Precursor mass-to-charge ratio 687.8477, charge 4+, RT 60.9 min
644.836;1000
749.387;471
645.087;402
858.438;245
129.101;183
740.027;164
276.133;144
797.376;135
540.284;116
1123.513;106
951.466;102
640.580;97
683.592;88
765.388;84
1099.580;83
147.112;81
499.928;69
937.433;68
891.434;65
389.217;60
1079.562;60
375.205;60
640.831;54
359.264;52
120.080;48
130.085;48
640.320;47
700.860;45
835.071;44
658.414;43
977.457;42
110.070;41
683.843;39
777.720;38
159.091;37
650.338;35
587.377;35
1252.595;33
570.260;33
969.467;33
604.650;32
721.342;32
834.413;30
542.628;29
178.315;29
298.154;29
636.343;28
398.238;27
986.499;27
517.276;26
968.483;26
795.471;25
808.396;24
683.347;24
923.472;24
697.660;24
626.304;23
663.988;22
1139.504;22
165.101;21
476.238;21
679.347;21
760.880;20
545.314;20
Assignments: y1 +K at 147.112, y3 +LV at 359.264, y5 +ID at 587.377, y6 +A at 658.414, y7 +H at 795.471, y7 2+ at 398.238, y12 2+ at 650.338, y13 2+ +T at 700.860, y14 2+ +P at 749.387, y14 3+ at 499.928, y15 3+ +K at 542.628, y16 3+ +W at 604.650, y23 4+ at 644.836, b7 at 679.347, b8 +E at 808.396, b9 +E at 937.433, b10 +W at 1123.513, b11 2+ +K at 626.304, b18 2+ at 977.457, b19 3+ +H at 697.660, b20 3+ +A at 721.342, b22 3+ +ID at 797.376, b23 3+ +L at 835.071, y1-H2O at 129.101, y1-NH3 at 130.085, parent-H2O 4+ at 683.347, parent-NH3 4+ at 683.592, int(PPRGVE) at 636.343, immonium H at 110.070, immonium F at 120.080, immonium W at 159.091, y23 4+ isotope at 645.087, parent-NH3 4+ isotope at 683.843
Top hit: GDPPRGVEEWKPTEGGFNHAIDLVK
Est. probability: 0.99
Calculated mass: 2747.3667 Da; Error: -1.8 ppm; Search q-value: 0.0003; Order taken from the database: G1-D2, P3-V7, E14-N18, I21-D22

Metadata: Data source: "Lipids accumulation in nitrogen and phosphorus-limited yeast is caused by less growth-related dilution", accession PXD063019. Species in the dataset: Yarrowia lipolytica and Rhodotorula toruloides. The sample: strain: IFO0880; material: cells; method: label-free data-dependent acquisition, Orbitrap Fusion Lumos. Enzyme used for proteolysis: trypsin. Dissociation method: HCD.